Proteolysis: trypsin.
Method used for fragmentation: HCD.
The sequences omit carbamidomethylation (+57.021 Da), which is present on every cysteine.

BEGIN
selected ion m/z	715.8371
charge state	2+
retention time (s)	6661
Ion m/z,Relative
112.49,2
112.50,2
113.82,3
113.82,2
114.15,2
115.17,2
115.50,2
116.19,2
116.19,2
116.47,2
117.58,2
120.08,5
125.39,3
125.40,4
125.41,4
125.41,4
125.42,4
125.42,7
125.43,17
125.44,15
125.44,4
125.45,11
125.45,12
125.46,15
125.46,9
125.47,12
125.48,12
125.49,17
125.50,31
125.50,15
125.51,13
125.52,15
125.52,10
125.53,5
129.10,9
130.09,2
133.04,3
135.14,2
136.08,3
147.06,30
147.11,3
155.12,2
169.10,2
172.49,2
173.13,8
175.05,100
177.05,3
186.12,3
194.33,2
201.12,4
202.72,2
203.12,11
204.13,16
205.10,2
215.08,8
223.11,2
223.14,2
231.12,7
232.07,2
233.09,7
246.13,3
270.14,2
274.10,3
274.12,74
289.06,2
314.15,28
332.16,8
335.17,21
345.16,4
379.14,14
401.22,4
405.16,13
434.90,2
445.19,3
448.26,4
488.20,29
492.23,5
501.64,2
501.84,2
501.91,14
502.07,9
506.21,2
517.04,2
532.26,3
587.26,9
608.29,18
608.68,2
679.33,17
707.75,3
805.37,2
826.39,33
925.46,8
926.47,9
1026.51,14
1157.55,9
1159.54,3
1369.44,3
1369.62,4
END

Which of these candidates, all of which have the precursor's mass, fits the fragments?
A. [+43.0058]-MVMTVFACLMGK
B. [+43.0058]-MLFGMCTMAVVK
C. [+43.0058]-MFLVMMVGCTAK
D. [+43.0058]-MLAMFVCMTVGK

A = [+43.0058]-MVMTVFACLMGK. Matching b and y ions: 14 for A, 3 for B, 2 for C and 3 for D.

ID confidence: almost certain, 99%
Peaks accounted for: immonium F (120.08) | y1-H2O (129.10) | y1-NH3 (130.09) | immonium C(cam) (133.04) | a1 (147.06) | y1 (147.11) | internal TV-CO (173.13) | b1 (175.05) | y2-H2O (186.12) | internal TV (201.12) | internal VM-CO (203.12) | y2 (204.13) | internal MT-CO (205.10) | internal MT-H2O (215.08) | internal VM (231.12) | internal AC (232.07) | internal MT (233.09) | a2 (246.13) | b2 (274.12) | internal VMT-H2O (314.15) | internal VMT (332.16) | y3 (335.17) | internal ACL (345.16) | internal FAC (379.14) | b3 (405.16) | y4 (448.26) | b4-H2O (488.20) | internal FACL (492.23) | b4 (506.21) | b5-H2O (587.26) | y5 (608.29) | y6 (679.33) | b7-H2O (805.37) | y7 (826.39) | y8 (925.46) | y8+i (926.47) | y9 (1026.51) | y10 (1157.55)